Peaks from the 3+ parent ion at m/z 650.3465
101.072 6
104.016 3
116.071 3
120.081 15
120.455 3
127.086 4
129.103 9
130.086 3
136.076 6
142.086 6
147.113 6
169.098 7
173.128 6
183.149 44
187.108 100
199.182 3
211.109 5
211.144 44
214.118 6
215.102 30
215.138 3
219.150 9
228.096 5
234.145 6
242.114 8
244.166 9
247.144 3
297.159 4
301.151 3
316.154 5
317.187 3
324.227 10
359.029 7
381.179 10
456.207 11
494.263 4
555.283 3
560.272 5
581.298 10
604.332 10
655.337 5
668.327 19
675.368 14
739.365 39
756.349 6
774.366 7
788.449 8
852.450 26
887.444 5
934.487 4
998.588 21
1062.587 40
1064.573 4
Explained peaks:
y1 +K: 147.113
y2 +S: 234.145
y3 +M[Oxidation]: 381.179
y4 +I: 494.263
y5 +S: 581.298
y6 +S: 668.327
y7 +A: 739.365
y8 +I: 852.450
y10 +PL: 1062.587
b2 +DV: 215.102
b3 +T: 316.154
b8: 774.366
b9 +I: 887.444
y1-H2O: 129.103
y1-NH3: 130.086
y6-CH4SO: 604.332
y7-CH4SO: 675.368
y8-CH4SO: 788.449
y10-CH4SO: 998.588
b5-H2O: 456.207
b6-H2O: 555.283
b8-H2O: 756.349
a2: 187.108
int(IP-CO): 183.149
int(IP): 211.144
int(VN): 214.118
int(VNS): 301.151
int(IPL): 324.227
Peptide matches: {"DVTGTVNSIPLIASSIM[Oxidation]SK": 0.99}
Modified residues: oxidation on M17
Theoretical neutral mass: 1948.0187 Da
Precursor mass error: -0.5 ppm
Intensity explained: 78%
Protein match: Pyrimidine-nucleoside phosphorylase (pdp, P39142)
Protein's organism: Bacillus subtilis
Precursor neutral mass: 1948.018 Da

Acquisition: The analysed material came from Bacillus subtilis subsp. subtilis str. 168. Sample conditions: strain: 168. Enzymatic digestion was performed using trypsin. The spectra were recorded on Q Exactive.